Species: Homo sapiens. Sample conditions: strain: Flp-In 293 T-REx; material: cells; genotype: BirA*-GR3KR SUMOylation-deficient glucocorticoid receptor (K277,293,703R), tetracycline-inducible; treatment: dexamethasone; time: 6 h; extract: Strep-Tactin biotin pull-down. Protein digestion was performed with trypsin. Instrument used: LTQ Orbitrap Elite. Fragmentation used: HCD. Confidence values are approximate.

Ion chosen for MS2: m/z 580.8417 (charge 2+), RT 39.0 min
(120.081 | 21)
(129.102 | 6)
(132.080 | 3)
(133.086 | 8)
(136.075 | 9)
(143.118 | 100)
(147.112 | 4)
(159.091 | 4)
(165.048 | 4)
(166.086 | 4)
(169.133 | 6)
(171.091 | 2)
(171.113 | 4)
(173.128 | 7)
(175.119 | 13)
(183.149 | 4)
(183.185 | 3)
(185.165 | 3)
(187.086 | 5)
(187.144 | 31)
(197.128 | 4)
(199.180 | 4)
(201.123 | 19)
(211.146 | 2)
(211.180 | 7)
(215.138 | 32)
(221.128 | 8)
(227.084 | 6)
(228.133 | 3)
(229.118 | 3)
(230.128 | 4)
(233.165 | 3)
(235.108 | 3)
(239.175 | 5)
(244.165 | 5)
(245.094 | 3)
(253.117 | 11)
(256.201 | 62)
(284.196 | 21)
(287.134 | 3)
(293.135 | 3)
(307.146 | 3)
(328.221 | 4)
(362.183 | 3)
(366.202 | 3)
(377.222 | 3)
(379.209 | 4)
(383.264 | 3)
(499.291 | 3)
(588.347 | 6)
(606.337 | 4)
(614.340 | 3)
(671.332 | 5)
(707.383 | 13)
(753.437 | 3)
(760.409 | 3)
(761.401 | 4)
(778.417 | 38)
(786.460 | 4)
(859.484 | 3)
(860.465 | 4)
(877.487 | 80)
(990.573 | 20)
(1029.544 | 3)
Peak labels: 175.12 [y1+ +R], 379.21 [y3+ +FG], 606.34 [y5+ +NL], 707.38 [y6+ +T], 778.42 [y7+ +A], 877.49 [y8+ +V], 990.57 [y9+ +L], 171.11 [b1+ +[Carbamidomethyl]-I], 284.20 [b2+ +L], 383.26 [b3+ +V], 362.18 [y3-NH3+], 760.41 [y7-H2O+], 859.48 [y8-H2O+], 860.47 [y8-NH3+], 143.12 [a1+], 256.20 [a2+], 228.13 [NL internal], 287.13 [ATN internal], 120.08 [imm. F]
Ranked matches:
1. [Carbamidomethyl]-ILVATNLFGR 85%
Calculated monoisotopic mass: 1159.6713 Da
Explained intensity: 60%
Bonds covered: 7 of 9
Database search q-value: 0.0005
Order taken from the database: N6-L7, F8-G9